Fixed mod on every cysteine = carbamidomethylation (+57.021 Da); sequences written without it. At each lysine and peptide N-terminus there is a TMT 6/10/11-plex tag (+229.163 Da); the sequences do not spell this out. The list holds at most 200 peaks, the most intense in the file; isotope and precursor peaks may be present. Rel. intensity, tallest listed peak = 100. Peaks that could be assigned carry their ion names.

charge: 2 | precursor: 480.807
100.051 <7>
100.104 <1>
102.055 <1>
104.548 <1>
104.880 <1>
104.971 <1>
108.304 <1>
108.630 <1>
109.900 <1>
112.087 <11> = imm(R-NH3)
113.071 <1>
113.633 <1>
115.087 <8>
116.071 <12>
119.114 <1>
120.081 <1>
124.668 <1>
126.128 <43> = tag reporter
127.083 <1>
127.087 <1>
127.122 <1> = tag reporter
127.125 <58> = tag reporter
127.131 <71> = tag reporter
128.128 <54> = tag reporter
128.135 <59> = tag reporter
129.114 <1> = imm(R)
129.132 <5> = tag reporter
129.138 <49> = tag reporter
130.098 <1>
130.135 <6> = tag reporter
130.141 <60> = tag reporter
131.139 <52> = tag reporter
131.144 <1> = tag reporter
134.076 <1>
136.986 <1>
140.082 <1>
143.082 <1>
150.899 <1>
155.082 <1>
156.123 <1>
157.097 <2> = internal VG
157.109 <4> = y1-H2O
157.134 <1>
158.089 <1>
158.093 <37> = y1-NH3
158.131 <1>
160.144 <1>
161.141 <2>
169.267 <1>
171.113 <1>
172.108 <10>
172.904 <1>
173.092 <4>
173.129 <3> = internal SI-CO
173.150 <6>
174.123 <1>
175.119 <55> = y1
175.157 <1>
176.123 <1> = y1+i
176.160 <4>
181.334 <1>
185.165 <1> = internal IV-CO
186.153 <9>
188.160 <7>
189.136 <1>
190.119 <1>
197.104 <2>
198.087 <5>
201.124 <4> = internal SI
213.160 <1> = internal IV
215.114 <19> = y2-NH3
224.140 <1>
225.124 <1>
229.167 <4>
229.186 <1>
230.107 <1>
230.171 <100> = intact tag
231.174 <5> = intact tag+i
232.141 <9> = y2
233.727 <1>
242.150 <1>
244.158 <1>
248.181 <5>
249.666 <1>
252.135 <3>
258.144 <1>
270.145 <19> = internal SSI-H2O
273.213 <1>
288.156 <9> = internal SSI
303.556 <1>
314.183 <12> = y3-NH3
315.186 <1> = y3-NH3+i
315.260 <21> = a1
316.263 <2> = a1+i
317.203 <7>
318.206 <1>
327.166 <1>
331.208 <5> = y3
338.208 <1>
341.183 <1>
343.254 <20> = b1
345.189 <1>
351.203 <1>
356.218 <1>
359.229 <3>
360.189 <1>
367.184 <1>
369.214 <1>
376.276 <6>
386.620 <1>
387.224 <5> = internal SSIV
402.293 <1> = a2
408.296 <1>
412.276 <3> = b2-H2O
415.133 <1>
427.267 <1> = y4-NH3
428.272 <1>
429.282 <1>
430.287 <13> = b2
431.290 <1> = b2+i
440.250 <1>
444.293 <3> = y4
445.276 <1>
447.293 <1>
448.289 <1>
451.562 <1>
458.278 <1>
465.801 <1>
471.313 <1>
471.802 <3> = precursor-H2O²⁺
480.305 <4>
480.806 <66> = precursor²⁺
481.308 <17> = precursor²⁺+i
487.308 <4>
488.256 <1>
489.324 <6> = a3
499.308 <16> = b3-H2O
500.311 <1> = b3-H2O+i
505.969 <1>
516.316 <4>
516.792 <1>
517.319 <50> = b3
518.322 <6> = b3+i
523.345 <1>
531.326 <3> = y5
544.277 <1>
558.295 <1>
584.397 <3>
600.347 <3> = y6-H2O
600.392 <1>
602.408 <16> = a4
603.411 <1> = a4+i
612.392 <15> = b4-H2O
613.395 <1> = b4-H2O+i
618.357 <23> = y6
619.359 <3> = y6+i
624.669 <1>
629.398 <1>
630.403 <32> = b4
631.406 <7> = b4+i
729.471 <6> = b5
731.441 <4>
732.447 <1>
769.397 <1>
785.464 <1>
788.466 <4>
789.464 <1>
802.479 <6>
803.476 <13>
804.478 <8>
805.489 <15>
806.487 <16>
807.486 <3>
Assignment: ISSIVGR [high, 99%]
Molecular formula: C39[13C]4H78N11[15N]O12
Explained intensity: 81%
Bond coverage: 6 of 6
Neutral mass: 959.599 Da
Stretches of unproven order: none

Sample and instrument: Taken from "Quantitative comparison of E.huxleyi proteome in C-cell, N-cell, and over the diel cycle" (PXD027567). Material from Emiliania huxleyi was analysed. Protease used: trypsin. Precursors were fragmented using HCD; instrument: Q Exactive HF.